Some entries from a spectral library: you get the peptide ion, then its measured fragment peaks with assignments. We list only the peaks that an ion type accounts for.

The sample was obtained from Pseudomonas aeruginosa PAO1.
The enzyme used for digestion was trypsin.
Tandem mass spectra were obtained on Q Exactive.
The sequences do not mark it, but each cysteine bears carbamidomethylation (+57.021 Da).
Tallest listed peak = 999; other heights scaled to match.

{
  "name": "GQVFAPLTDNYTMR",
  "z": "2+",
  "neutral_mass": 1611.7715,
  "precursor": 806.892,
  "ms2": [[158.09, 18, "a2"], [169.06, 131, "b2-NH3"], [175.12, 83, "y1"], [186.09, 599, "b2"], [191.12, 26, "int. FA-CO"], [200.14, 33, "int. QV-CO"], [219.11, 91, "int. FA"], [219.15, 34, "int. VF-CO"], [228.13, 111, "int. QV"], [247.14, 134, "int. VF"], [285.15, 254, "b3"], [407.21, 34, "y3"], [555.76, 82, "y9^2"], [684.31, 283, "y5"], [900.38, 179, "y7"], [1013.46, 83, "y8"], [1093.49, 86, "y9-NH3"], [1110.52, 999, "y9"], [1181.55, 243, "y10"], [1328.63, 266, "y11"], [1427.70, 92, "y12"]]
}
Assignment confidence: 99%

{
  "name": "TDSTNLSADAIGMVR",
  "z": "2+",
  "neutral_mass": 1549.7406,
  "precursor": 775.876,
  "ms2": [[171.11, 31, "int. IG"], [175.12, 183, "y1"], [189.09, 95, "a2"], [199.07, 19, "b2-H2O"], [200.14, 27, "int. NL-CO"], [201.12, 18, "int. LS"], [216.10, 36, "int. TN"], [217.08, 186, "b2"], [228.13, 25, "int. NL"], [258.11, 22, "int. ADA"], [274.19, 22, "y2"], [285.12, 28, "int. STN-H2O"], [286.10, 103, "b3-H2O"], [303.13, 68, "int. STN"], [304.11, 35, "b3"], [387.15, 89, "b4-H2O"], [405.23, 19, "y3"], [416.22, 19, "int. STNL"], [445.22, 19, "y4-NH3"], [462.25, 200, "y4"], [501.19, 60, "b5-H2O"], [502.18, 32, "b5-NH3"], [519.20, 29, "b5"], [575.33, 100, "y5"], [632.28, 36, "b6"], [646.37, 333, "y6"], [761.39, 200, "y7"], [832.43, 361, "y8"], [901.45, 28, "y9-H2O"], [919.46, 999, "y9"], [1014.53, 25, "y10-H2O"], [1032.55, 246, "y10"], [1129.57, 55, "y11-NH3"], [1146.59, 192, "y11"], [1247.64, 69, "y12"]]
}
Assignment confidence: 99%

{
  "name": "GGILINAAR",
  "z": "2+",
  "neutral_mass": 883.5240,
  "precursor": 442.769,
  "ms2": [[158.09, 59, "y1-NH3"], [175.12, 223, "y1"], [186.09, 39, "int. NA"], [199.18, 205, "int. IL-CO"], [200.14, 126, "a3"], [227.17, 68, "int. IL"], [228.13, 561, "b3"], [229.13, 85, "y2-NH3"], [246.16, 39, "y2"], [257.12, 33, "int. NAA"], [299.17, 65, "int. INA"], [300.16, 50, "y3-NH3"], [313.22, 88, "a4"], [317.19, 69, "y3"], [341.22, 110, "b4"], [414.21, 121, "y4-NH3"], [431.24, 743, "y4"], [527.29, 51, "y5-NH3"], [544.32, 999, "y5"], [640.37, 27, "y6-NH3"], [657.40, 752, "y6"]]
}
Assignment confidence: 99%

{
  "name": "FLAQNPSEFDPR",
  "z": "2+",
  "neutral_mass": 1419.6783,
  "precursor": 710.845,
  "ms2": [[175.12, 94, "y1"], [200.10, 64, "int. AQ"], [233.16, 182, "a2"], [243.11, 24, "int. QN"], [254.16, 27, "y2-H2O"], [255.14, 30, "y2-NH3"], [261.16, 155, "b2"], [272.17, 999, "y2"], [313.19, 10, "int. LAQ"], [314.15, 35, "int. AQN"], [332.20, 45, "b3"], [460.26, 18, "b4"], [534.26, 10, "y4"], [576.23, 50, "int. PSEFD"], [750.34, 10, "y6"], [847.39, 231, "y7"], [961.44, 78, "y8"], [1072.47, 19, "y9-NH3"], [1089.49, 29, "y9"], [1160.53, 64, "y10"]]
}
Assignment confidence: 99%

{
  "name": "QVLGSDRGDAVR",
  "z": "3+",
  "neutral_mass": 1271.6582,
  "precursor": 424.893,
  "ms2": [[158.09, 152, "y1-NH3"], [171.11, 69, "int. LG"], [175.12, 557, "y1"], [200.14, 214, "a2"], [210.12, 181, "b2-H2O"], [337.19, 331, "y6^2"], [345.22, 317, "y3"], [418.89, 437, "p-H2O^3"], [438.22, 80, "y8^2"], [458.22, 49, "y9-NH3^2"], [466.73, 904, "y9^2"], [517.27, 175, "y5"], [523.27, 999, "y10^2"], [572.80, 65, "y11^2"]]
}
Assignment confidence: 99%

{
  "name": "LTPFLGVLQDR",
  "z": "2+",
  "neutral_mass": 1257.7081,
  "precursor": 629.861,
  "ms2": [[175.12, 215, "y1"], [187.14, 194, "a2"], [213.16, 23, "int. VL"], [215.14, 132, "b2"], [217.13, 807, "int. PF-CO"], [242.15, 29, "int. LQ"], [245.13, 661, "int. PF"], [346.18, 25, "int. TPF"], [358.21, 102, "int. PFL"], [415.23, 40, "int. PFLG"], [418.20, 94, "y3"], [522.80, 127, "y9^2"], [531.28, 217, "y4"], [687.38, 999, "y6"], [800.46, 824, "y7"], [947.53, 440, "y8"], [1044.58, 525, "y9"]]
}
Assignment confidence: 99%